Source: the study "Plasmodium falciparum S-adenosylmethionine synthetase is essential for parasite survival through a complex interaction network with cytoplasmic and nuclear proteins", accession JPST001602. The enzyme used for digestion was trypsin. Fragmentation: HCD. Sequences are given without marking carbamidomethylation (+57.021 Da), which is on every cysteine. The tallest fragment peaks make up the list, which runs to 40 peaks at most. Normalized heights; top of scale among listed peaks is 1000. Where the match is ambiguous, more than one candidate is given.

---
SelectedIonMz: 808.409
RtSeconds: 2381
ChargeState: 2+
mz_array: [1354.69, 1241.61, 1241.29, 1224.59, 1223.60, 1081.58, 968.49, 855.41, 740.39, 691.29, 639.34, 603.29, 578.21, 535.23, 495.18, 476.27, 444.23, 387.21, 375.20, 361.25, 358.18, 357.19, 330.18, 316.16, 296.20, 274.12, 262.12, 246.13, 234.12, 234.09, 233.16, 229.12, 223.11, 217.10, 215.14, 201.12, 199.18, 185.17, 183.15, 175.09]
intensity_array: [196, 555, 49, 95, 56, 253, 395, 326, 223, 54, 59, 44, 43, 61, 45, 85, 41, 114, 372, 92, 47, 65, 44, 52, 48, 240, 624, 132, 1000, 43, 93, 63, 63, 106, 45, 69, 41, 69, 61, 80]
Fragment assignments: 361.25 -> y_3, 476.27 -> y_4, 639.34 -> y_5, 740.39 -> y_6, 855.41 -> y_7, 968.49 -> y_8, 1081.58 -> y_9, 1241.61 -> y_10, 1354.69 -> y_11, 262.12 -> b_2, 375.20 -> b_3, 535.23 -> b_4, 1223.60 -> y_10-H2O, 1224.59 -> y_10-NH3, 357.19 -> b_3-H2O, 358.18 -> b_3-NH3, 234.12 -> a_2, 201.12 -> internal-ID-CO, 215.14 -> internal-TL, 229.12 -> internal-ID, 246.13 -> internal-IC-CO, 274.12 -> internal-IC, 387.21 -> internal-ICL, 495.18 -> internal-DTYD
Sequence: NFICLIDTYDTLK
Est. probability: 99%
Modified residues: only the fixed ones
Share of listed intensity explained: 85%
Precursor neutral mass: 1614.803 Da